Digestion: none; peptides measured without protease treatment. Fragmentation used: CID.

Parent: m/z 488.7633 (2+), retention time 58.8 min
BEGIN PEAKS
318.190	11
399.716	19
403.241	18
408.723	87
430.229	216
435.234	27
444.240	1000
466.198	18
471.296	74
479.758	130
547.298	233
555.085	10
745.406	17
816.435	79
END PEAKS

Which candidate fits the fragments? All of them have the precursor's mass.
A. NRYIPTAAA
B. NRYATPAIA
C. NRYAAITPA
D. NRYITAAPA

A, NRYIPTAAA.

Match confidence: confident
Annotated peaks: 444.240 is b8^2+; 547.298 is b4; 430.229 is y5; 479.758 is precursor-18^2+; 408.723 is b7^2+; 816.435 is b7; 435.234 is b8-18^2+; 399.716 is b7-18^2+; 745.406 is b6